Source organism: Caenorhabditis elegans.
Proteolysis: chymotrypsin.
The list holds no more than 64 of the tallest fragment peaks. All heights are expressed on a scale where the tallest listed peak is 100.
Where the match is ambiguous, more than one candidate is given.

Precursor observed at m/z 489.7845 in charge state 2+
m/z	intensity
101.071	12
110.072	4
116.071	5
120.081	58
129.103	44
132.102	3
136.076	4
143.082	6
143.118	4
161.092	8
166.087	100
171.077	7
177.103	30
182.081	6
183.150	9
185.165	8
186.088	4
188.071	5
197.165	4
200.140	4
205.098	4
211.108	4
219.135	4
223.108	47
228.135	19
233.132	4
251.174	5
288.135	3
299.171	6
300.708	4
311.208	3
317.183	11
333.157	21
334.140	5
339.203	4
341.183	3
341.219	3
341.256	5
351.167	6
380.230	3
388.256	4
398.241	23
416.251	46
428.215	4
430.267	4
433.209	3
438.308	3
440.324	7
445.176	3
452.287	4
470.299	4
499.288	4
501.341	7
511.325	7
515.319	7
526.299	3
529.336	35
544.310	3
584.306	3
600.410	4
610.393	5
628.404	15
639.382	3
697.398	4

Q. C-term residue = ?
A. Phenylalanine (F).

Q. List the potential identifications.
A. STKVIVQGF (secure)

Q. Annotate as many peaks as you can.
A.
166.087 → y1
223.108 → y2
351.167 → y3
317.183 → b3
416.251 → b4
529.336 → b5
628.404 → b6
205.098 → y2-H2O
333.157 → y3-H2O
334.140 → y3-NH3
433.209 → y4-NH3
171.077 → b2-H2O
299.171 → b3-H2O
398.241 → b4-H2O
511.325 → b5-H2O
610.393 → b6-H2O
161.092 → a2
388.256 → a4
501.341 → a5
600.410 → a6
186.088 → internal QG
200.140 → internal VQ-CO
228.135 → internal VQ
341.219 → internal IVQ
341.256 → internal KVI
440.324 → internal KVIV
101.071 → Q immonium
120.081 → F immonium